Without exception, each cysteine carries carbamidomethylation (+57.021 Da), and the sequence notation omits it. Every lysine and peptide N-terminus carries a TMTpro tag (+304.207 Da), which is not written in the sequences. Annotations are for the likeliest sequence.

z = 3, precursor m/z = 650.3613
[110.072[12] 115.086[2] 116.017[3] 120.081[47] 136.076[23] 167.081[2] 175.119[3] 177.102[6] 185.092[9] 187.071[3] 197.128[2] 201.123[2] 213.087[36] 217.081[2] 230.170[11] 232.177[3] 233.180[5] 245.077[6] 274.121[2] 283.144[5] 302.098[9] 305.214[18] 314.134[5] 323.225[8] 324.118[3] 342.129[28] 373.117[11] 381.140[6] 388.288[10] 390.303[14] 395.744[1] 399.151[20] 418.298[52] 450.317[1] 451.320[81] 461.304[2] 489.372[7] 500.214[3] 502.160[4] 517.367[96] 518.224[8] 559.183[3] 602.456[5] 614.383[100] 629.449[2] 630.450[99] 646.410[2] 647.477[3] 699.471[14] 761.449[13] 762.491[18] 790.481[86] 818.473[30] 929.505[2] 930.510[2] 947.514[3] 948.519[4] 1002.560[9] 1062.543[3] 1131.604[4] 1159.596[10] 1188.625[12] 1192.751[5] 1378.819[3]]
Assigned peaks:
  120.08 immonium F
  136.08 immonium Y
  185.09 int. PD-CO
  187.07 int. EG
  213.09 int. PD
  217.08 int. DE-CO
  245.08 int. DE
  274.12 int. IC
  302.10 int. DEG
  305.21 cleaved tag
  324.12 int. PDE-H2O
  342.13 int. PDE
  373.12 int. CPD
  390.30 a1
  399.15 int. PDEG
  418.30 b1
  451.32 y1
  489.37 a2
  502.16 int. CPDE
  517.37 b2
  602.46 a3
  614.38 y2
  630.45 b3
  761.45 y3
  762.49 a4
  790.48 b4
  818.47 y4
  929.51 y5-H2O
  930.51 y5-H2O+i
  947.51 y5
  1002.56 b6
  1062.54 y6
  1131.60 b7
  1159.60 y7
  1188.63 b8
Best candidate: LVICPDEGFYK, secure, 99%
Elemental formula: C78[13C]14H143N15[15N]4O24S | Matched intensity: 86% | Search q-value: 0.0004 | Protein's organism: Python bivittatus

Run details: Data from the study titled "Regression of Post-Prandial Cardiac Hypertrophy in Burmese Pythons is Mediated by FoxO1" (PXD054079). Sample organism: Python bivittatus. Sample conditions: material: heart ventricle tissue; mixed: pooled feeding timepoints (TMT multiplex). Protein digestion was performed with trypsin. The instrument was Q Exactive HF-X. The software merged each recognised isotope cluster into one peak at charge 1.